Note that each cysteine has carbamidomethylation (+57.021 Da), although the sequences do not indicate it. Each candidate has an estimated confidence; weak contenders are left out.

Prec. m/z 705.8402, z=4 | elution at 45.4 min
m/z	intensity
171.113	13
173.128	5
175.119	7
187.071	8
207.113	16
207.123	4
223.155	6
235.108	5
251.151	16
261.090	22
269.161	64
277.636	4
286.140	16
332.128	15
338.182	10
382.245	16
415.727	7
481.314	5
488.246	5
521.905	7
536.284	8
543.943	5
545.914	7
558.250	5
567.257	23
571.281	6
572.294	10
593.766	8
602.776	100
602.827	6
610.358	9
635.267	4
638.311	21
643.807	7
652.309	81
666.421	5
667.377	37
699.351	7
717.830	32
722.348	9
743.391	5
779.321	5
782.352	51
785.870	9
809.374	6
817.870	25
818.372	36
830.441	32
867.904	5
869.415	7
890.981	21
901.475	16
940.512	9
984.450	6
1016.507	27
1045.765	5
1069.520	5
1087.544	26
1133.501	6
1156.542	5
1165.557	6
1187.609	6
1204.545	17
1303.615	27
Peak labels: y2+ +HL at 269.16 | y3+ +I at 382.25 | y4+ +V at 481.31 | y5+ +E at 610.36 | y6+ +G at 667.38 | y7+ +Y at 830.44 | y7++ at 415.73 | y8+ +A at 901.48 | y9+ +D at 1016.51 | y10+ +A at 1087.54 | b3+ +SIH at 338.18 | b5+ +PH at 572.29 | b10+ at 1133.50 | b10++ at 567.26 | b11+ +A at 1204.55 | b11++ at 602.78 | b12+ +V at 1303.62 | b12++ at 652.31 | b13++ +M at 717.83 | b14++ +E at 782.35 | b14+++ at 521.91 | b15++ +A at 817.87 | y2-H2O+ at 251.15 | b10-H2O++ at 558.25 | b11-H2O++ at 593.77 | a2+ at 173.13 | AV internal at 171.11 | AD internal at 187.07 | AY-CO internal at 207.11 | AY internal at 235.11 | ME internal at 261.09 | VAD internal at 286.14 | MEA internal at 332.13 | b15++ M+1 at 818.37
Rank 1: SIHPHPTM[Oxidation]SEAVMEAVADAYGEVIHL
Estimated confidence: very strong, 99%
Other contenders: none close
Mass error: +2.1 ppm; Cleavages seen: 17 of 25; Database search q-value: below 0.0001; Protein's organism: Flavobacterium johnsoniae; Measured neutral mass: 2819.332 Da

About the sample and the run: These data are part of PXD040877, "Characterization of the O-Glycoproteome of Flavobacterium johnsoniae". The sample originates from Flavobacterium johnsoniae UW101. Recorded for this sample: strain: UW101; extract: SDS-PAGE gel bands, trypsin digest. The proteins underwent trypsin digestion. Instrument of acquisition: Orbitrap Fusion Lumos.